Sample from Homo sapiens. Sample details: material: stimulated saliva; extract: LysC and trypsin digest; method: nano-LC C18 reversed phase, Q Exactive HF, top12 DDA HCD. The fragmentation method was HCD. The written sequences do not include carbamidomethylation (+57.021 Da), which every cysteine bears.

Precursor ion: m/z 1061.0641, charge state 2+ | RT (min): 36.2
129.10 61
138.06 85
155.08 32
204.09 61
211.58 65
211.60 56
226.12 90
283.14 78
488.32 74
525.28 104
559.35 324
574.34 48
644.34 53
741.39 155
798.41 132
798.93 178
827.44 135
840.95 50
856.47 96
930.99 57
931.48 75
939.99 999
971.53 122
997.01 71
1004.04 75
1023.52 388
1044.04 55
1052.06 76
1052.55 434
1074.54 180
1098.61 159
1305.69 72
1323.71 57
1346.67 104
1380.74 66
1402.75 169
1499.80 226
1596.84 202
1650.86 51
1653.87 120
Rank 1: NKPQGPPPPGKPQGPPAQGGSK - 99%
Elemental formula: C93H149N29O28; Theoretical neutral mass: 2120.1127 Da; Precursor neutral mass: 2120.114 Da
Fragment ions:
- 644.34: y7
- 741.39: y8
- 798.41: y9
- 1023.52: y11
- 1305.69: y14
- 1402.75: y15
- 1499.80: y16
- 1596.84: y17
- 798.93: y17^2
- 1653.87: y18
- 827.44: y18^2
- 939.99: y20^2
- 1004.04: y21^2
- 525.28: b5
- 1098.61: b11
- 1323.71: b13
- 1380.74: b14
- 129.10: y1-H2O
- 930.99: y20-H2O^2
- 931.48: y20-NH3^2
- 226.12: b2-NH3
- 1052.06: precursor-H2O^2
- 1052.55: precursor-NH3^2
- 155.08: internal-GP
- 283.14: internal-PQG
- 574.34: internal-PPPPGK